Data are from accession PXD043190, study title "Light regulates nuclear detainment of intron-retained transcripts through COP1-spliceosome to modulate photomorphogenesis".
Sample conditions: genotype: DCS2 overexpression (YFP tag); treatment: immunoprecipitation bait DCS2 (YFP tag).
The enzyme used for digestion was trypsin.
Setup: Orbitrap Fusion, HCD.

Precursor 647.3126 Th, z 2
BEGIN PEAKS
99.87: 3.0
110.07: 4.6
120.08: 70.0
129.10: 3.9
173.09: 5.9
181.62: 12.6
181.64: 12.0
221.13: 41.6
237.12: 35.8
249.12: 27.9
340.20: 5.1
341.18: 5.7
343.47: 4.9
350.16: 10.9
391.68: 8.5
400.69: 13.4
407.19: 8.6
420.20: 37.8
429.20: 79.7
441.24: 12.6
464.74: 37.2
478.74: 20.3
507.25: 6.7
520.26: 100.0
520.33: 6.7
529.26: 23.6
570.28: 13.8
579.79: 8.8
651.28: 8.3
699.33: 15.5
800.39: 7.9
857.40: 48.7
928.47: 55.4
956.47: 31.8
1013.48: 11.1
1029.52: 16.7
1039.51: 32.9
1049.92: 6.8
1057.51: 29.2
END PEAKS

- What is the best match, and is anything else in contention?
  RFHEETGVTFA, high, 99%

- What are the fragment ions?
  110.07 H immonium
120.08 F immonium
221.13 internal TF-CO
237.12 y2
249.12 internal TF
350.16 b5++
391.68 b6-H2O++
400.69 b6++
420.20 b7-H2O++
429.20 b7++
441.24 b3
478.74 b8++
520.26 b9-H2O++
529.26 b9++
570.28 b4
699.33 b5
857.40 b7
928.47 a8
956.47 b8
1029.52 a9
1039.51 b9-H2O
1057.51 b9